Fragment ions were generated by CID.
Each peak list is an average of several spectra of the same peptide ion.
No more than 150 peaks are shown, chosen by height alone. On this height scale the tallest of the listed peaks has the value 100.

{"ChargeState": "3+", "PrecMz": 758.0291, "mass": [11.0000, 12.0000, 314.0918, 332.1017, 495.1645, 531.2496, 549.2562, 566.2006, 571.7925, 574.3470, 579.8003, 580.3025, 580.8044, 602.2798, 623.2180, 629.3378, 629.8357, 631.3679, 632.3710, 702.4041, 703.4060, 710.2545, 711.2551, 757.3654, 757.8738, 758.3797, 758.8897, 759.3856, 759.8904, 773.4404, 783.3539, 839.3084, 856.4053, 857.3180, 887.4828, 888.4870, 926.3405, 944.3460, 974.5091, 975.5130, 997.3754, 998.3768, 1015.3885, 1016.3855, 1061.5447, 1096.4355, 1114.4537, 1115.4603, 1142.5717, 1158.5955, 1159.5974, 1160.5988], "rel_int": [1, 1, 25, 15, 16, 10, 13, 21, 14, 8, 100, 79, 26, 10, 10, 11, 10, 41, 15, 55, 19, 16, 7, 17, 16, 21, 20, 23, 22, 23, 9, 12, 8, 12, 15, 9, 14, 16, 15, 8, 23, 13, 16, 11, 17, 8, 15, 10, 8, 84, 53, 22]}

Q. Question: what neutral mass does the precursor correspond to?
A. First m/z − 1.00728, then × 3: 2271.065 Da.

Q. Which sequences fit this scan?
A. DSEYAGSFSAVPSSNAAGGTLVGK
ID confidence: confident, 99%
Lower-ranked matches: none close

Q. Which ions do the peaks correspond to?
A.
314.0918 b3-H2O
332.1017 b3
495.1645 b4
566.2006 b5
574.3470 y6
579.8003 y13 2+
580.3025 y13 2+ 13C
580.8044 y13 2+ 13C2
623.2180 b6
629.3378 y14 2+
629.8357 y14 2+ 13C
631.3679 y7
632.3710 y7 13C
702.4041 y8
703.4060 y8 13C
710.2545 b7
711.2551 b7 13C
773.4404 y9
839.3084 b8-H2O
857.3180 b8
887.4828 y10
888.4870 y10 13C
926.3405 b9-H2O
944.3460 b9
974.5091 y11
975.5130 y11 13C
997.3754 b10-H2O
998.3768 b10-H2O 13C
1015.3885 b10
1016.3855 b10 13C
1061.5447 y12
1096.4355 b11-H2O
1114.4537 b11
1115.4603 b11 13C
1158.5955 y13
1159.5974 y13 13C
1160.5988 y13 13C2

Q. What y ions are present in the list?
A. y6, y7, y8, y9, y10, y11, y12, y13 and y14.

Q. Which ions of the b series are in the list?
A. b3, b4, b5, b6, b7, b8, b9, b10 and b11.